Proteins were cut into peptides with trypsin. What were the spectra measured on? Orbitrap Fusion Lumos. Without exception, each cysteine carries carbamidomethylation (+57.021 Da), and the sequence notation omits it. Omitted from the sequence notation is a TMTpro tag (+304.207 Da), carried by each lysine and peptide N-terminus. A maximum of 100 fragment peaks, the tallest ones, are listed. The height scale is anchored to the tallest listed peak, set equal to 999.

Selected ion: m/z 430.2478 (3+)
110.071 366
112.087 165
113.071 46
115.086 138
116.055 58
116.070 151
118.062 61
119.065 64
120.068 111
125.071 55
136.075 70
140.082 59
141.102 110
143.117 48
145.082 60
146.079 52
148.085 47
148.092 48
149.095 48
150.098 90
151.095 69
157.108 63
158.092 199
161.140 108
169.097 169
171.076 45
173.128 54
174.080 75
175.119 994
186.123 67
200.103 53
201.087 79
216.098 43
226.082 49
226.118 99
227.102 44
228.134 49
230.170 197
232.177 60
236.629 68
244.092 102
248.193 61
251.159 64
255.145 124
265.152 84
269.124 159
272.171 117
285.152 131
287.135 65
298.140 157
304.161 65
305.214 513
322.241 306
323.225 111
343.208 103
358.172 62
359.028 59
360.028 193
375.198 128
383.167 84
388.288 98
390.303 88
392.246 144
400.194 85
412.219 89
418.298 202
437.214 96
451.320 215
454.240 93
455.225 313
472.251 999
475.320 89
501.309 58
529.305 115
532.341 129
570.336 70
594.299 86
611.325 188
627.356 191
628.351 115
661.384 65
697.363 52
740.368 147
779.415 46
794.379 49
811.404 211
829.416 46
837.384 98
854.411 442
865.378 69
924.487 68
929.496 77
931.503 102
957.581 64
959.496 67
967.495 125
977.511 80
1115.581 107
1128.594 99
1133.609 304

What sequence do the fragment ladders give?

The precursor sits at m/z 430.2478 with charge 3+, so the neutral mass is 1287.722 Da.

y ions in order from the C-terminus, measured from water plus a proton (19.018):
y1 175.119: +156.101 = R
y2 304.161: +129.042 = E
y3 375.198: +71.037 = A
y4 472.251: +97.053 = P
y5 628.351: +156.100 = R
What is left from the last y ion to MH+: 660.38 = a gap that this step does not resolve

Starting from a proton (1.007), the b series reads from the N-terminus:
b1 418.298: +417.291 = L/I with the terminal +304.21
b2 532.341: +114.043 = N
b3 661.384: +129.043 = E

Peptide match LNERPAER; calc. mass 1287.722 Da. Caveat: nothing in these steps tells L from I.

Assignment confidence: 99%
Explained peaks:
112.087 → imm R-NH3
157.108 → y1-H2O
158.092 → y1-NH3
175.119 → y1
236.629 → y4++
287.135 → y2-NH3
298.140 → internal PAE
304.161 → y2
305.214 → intact tag
358.172 → y3-NH3
375.198 → y3
390.303 → a1
400.194 → internal NER
418.298 → b1
454.240 → y4-H2O
455.225 → y4-NH3
472.251 → y4
532.341 → b2
611.325 → y5-NH3
628.351 → y5
661.384 → b3
740.368 → y6-NH3
854.411 → y7-NH3